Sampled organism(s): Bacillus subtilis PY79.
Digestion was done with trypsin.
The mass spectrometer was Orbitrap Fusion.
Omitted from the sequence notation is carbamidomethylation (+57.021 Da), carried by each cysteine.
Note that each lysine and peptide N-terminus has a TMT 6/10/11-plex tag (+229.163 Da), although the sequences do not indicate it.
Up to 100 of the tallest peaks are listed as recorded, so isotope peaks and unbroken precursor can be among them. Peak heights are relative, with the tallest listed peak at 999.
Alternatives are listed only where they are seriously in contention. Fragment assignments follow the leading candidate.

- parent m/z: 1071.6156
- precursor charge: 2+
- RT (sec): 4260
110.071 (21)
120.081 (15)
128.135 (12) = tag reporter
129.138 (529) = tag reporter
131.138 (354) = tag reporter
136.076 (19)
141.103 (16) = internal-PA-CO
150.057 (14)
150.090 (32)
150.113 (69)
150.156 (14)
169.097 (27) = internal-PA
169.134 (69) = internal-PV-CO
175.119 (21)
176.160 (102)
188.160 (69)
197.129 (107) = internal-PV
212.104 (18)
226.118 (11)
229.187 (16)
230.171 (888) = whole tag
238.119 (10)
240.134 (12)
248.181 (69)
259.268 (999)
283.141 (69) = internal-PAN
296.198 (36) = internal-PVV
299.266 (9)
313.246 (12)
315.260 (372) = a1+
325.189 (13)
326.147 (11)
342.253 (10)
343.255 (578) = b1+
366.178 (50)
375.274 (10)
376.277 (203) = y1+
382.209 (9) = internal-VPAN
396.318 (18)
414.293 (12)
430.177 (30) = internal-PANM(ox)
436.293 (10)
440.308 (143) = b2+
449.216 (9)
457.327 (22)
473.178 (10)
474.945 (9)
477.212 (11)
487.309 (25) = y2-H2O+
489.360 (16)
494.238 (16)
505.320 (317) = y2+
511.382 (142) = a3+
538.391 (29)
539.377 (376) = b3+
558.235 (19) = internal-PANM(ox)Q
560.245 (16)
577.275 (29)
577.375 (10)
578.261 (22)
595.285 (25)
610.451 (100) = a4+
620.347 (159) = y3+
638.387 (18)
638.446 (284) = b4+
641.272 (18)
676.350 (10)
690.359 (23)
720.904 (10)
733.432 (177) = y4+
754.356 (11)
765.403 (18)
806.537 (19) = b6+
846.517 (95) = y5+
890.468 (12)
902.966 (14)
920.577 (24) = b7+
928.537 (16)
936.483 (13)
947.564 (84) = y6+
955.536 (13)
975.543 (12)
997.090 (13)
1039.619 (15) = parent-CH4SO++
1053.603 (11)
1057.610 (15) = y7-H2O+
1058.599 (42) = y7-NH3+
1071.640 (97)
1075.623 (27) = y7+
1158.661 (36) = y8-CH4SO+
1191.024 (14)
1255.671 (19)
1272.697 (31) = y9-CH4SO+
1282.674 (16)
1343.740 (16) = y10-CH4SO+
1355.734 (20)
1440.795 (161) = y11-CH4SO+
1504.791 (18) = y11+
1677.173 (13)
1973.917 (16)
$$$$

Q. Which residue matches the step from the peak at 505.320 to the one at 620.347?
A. The step is 115.027; aspartate (D) has residue mass 115.027 and matches it.

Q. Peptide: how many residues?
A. It contains 15 residues.

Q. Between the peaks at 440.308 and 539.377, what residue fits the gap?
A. They sit 99.069 apart, and that matches valine (V) (residue mass 99.068).

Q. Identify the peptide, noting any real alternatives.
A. LPVVPANM(ox)QTIIDEK
Reliability: near certain

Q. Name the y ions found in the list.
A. y1, y2, y3, y4, y5, y6, y7 and y11.

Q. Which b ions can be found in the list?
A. b1, b2, b3, b4, b6 and b7.

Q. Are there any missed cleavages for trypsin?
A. The peptide contains none.

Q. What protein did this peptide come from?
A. GMP reductase (guaC, O05269), residues 38 to 52.